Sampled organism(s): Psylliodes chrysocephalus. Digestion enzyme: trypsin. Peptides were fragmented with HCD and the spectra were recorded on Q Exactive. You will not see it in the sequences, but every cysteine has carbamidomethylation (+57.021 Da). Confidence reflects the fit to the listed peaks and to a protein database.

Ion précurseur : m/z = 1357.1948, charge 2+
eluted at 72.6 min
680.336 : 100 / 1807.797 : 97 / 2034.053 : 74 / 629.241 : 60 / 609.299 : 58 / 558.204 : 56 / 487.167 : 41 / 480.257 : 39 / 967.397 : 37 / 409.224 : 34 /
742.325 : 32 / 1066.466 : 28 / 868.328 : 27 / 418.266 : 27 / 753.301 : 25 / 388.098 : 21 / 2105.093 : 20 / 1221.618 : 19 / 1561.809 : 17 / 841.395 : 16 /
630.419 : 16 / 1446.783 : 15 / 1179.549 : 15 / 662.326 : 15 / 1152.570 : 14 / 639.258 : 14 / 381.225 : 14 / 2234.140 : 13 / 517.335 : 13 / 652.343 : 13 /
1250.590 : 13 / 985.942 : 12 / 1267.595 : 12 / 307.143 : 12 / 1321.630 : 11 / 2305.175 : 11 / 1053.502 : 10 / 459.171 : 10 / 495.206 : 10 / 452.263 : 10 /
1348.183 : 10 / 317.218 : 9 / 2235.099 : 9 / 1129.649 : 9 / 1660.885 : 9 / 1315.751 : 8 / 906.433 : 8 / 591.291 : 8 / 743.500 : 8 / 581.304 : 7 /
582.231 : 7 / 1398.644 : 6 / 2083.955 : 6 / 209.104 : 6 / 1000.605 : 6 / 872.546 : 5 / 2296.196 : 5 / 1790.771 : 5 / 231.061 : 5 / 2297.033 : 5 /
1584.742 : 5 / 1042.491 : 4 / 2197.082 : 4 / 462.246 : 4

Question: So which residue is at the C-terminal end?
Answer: K, lysine.

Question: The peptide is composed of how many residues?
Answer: A total of 25 residues.

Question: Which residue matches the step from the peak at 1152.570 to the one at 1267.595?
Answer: Delta = 115.025; match: aspartate (D) (residue mass 115.027).

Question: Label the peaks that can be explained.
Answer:
ion	m/z
internal HA	209.104
y3	317.218
a4	381.225
b4	409.224
y4	418.266
a5	452.263
b5-H2O	462.246
b5	480.257
y5	517.335
a6	581.304
b6-H2O	591.291
b6	609.299
y6	630.419
a7	652.343
b7-H2O	662.326
b7	680.336
y7	743.500
y8	872.546
b9	906.433
b18(2+)	985.942
y9	1000.605
b19(2+)	1042.491
b10	1053.502
y10	1129.649
b11	1152.570
y22(2+)	1221.618
b12	1267.595
y12	1315.751
prec-H2O(2+)	1348.183
b13	1398.644
y13	1446.783
y14	1561.809
b15	1584.742
y15	1660.885
y18	2034.053
b19	2083.955
y19	2105.093
y20	2234.140
y21	2305.175

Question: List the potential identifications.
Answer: ASIHAEAPEFVDMSVEQEILVTGIK
P(correct): 0.99
Other contenders: none found

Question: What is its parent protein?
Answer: ATP synthase subunit beta (PSYICH_LOCUS10510, A0A9P0GE64), residues 154 to 178 (not unique: other genes encoding it, 1).

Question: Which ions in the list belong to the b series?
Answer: b4, b5, b6, b7, b9, b10, b11, b12, b13, b15, b18 and b19.

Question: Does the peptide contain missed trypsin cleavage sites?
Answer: Missed sites: 0.